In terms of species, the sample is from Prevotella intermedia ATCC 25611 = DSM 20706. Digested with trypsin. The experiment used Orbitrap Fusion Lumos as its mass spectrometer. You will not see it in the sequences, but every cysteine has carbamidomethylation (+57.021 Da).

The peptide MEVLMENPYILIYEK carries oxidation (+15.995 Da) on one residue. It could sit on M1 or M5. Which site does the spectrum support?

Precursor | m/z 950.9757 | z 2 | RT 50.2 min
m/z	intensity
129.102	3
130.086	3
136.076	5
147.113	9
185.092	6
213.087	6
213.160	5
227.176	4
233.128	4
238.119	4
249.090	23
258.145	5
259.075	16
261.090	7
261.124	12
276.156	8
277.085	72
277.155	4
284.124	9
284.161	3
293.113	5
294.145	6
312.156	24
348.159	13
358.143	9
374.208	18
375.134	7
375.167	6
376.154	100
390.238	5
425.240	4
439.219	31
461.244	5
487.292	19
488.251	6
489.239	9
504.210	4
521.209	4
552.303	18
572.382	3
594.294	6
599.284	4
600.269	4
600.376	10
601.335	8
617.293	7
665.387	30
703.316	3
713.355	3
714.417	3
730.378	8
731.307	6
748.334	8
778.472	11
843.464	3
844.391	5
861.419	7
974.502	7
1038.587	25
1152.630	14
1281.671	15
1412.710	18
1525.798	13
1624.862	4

Position of the modification: M1. Written out: M[+15.9949]EVLMENPYILIYEK. The assignment to M1 agrees with b2 at 277.085, b3 at 376.154 and y11 at 1412.710, while the assignment to M5 does not.

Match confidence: high
Fragment matches: 129.102 [y1-H2O], 130.086 [y1-NH3], 136.076 [immonium Y], 147.113 [y1], 213.087 [b2-CH4SO], 213.160 [internal-VL], 227.176 [internal-IL], 233.128 [internal-PY-CO], 249.090 [a2], 258.145 [y2-H2O], 259.075 [b2-H2O], 261.090 [internal-ME], 261.124 [internal-PY], 276.156 [y2], 277.085 [b2], 277.155 [internal-YI], 293.113 [internal-YE], 312.156 [b3-CH4SO], 348.159 [a3], 358.143 [b3-H2O], 374.208 [internal-PYI], 375.134 [internal-MEN], 375.167 [internal-NPY], 376.154 [b3], 390.238 [internal-YIL], 425.240 [b4-CH4SO], 439.219 [y3], 461.244 [a4], 487.292 [internal-PYIL], 488.251 [internal-NPYI], 489.239 [b4], 504.210 [internal-ENPY], 552.303 [y4], 600.376 [internal-PYILI], 665.387 [y5], 731.307 [b6-H2O], 778.472 [y6], 1038.587 [y8], 1152.630 [y9], 1281.671 [y10], 1412.710 [y11], 1525.798 [y12], 1624.862 [y13]